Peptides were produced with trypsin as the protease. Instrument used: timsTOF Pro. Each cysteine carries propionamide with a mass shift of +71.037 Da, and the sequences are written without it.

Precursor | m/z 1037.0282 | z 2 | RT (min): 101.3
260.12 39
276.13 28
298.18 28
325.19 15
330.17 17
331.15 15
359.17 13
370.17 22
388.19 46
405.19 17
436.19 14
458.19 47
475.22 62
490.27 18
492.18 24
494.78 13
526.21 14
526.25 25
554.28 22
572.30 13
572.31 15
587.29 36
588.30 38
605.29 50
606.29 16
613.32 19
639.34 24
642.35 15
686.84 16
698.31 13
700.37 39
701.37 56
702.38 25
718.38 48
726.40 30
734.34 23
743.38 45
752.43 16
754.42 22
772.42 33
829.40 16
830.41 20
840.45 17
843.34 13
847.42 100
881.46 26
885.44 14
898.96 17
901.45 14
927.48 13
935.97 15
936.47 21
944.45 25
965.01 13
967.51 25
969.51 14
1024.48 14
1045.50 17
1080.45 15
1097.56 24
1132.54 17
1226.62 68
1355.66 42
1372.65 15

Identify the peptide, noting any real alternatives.
FQTIDIEPDIEALLSQGPS
Probability: 99%
Lower-ranked matches: none in contention

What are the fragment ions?
260.12 -> y3, 276.13 -> b2, 330.17 -> int TID, 359.17 -> b3-H2O, 370.17 -> y4-H2O, 388.19 -> y4, 458.19 -> y5-NH3, 475.22 -> y5, 490.27 -> b4, 526.25 -> int PDIEA, 587.29 -> b5-H2O, 588.30 -> y6, 605.29 -> b5, 639.34 -> int PDIEAL, 700.37 -> b6-H2O, 718.38 -> b6, 754.42 -> y8-H2O, 772.42 -> y8, 829.40 -> b7-H2O, 830.41 -> b7-NH3, 847.42 -> b7, 901.45 -> y9, 1226.62 -> y12, 1355.66 -> y13, 1372.65 -> b12